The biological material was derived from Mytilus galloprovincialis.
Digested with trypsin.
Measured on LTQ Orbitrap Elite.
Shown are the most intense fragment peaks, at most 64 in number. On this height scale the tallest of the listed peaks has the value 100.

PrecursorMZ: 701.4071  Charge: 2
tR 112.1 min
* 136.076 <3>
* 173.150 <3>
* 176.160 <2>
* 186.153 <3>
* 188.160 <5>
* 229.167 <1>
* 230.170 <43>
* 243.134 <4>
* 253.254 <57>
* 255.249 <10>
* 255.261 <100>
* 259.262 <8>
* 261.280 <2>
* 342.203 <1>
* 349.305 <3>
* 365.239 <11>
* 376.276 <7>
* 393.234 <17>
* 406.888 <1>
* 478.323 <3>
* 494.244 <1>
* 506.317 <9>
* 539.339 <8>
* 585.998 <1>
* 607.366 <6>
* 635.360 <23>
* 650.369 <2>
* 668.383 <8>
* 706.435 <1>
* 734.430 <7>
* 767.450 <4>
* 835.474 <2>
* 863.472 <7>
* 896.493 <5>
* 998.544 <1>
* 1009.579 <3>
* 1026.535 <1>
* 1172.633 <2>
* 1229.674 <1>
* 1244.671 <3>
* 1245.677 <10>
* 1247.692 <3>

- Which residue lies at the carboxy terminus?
  That is lysine (K).

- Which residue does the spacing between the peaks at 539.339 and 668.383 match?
  The spacing comes out at 129.044. That corresponds to glutamate (E), residue mass 129.043.

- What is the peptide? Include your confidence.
  #1 (+229.16)-YLEVEYK(+229.16), 99%

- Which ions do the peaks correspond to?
  376.276 y1, 539.339 y2, 668.383 y3, 767.450 y4, 896.493 y5, 1009.579 y6, 393.234 b1, 506.317 b2, 635.360 b3, 734.430 b4, 863.472 b5, 1026.535 b6, 650.369 y3-H2O, 365.239 a1, 478.323 a2, 607.366 a3, 706.435 a4, 835.474 a5, 998.544 a6, 342.203 LEV internal, 136.076 immonium Y, 230.170 cleaved tag

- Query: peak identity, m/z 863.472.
  m/z 863.472 represents b5, namely the first 5 residues (YLEVE), charge 1+.

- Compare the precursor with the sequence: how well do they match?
  m/z calculated: 701.4051. Resulting error: +2.8 ppm.

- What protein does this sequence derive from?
  SUEL-type lectin domain-containing protein (MGAL_10B065918, A0A8B6CG91), residues 105 to 111.

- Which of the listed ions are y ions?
  y1, y2, y3, y4, y5 and y6.